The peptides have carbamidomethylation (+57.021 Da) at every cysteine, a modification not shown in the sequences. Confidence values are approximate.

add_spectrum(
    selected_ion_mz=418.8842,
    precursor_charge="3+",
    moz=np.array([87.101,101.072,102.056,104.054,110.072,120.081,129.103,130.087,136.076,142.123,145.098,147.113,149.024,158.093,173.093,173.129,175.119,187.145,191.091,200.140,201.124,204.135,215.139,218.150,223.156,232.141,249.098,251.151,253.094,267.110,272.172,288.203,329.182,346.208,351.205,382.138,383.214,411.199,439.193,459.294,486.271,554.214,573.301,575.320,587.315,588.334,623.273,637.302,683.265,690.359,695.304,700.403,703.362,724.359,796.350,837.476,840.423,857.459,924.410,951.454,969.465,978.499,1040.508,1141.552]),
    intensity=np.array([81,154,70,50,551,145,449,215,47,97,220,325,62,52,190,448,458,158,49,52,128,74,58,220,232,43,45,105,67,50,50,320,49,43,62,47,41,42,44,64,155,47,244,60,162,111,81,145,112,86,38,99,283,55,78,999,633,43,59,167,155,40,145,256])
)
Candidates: {"ITAEHDELQAK": "99%"}
Mods: none
Elemental formula: C53H87N15O20
Matched intensity: 45%
From protein: DNA gyrase subunit A (gyrA2, A0ABY3Z2N0)
Protein positions: 464-474
Neutral mass: 1253.631 Da
What each peak is:
101.072 → immonium Q
102.056 → immonium E
110.072 → immonium H
129.103 → y1-H2O
130.087 → y1-NH3
147.113 → y1
187.145 → a2
200.140 → y2-H2O
201.124 → y2-NH3
215.139 → b2
218.150 → y2
329.182 → y3-NH3
346.208 → y3
382.138 → internal EHD
439.193 → internal TAEH
459.294 → y4
588.334 → y5
703.362 → y6
796.350 → b7
840.423 → y7
951.454 → y8-H2O
969.465 → y8
1040.508 → y9
1141.552 → y10

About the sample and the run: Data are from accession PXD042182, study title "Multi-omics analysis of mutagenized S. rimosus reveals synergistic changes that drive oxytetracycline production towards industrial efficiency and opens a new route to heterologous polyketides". Organism(s): Streptomyces rimosus subsp. rimosus. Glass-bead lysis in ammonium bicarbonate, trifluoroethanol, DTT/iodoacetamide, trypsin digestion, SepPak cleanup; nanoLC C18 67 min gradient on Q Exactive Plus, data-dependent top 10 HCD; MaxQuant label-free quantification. Sample conditions: material: cells. Digested with trypsin. Multiply charged fragments may be listed at their singly charged m/z, since the data were charge-deconvoluted.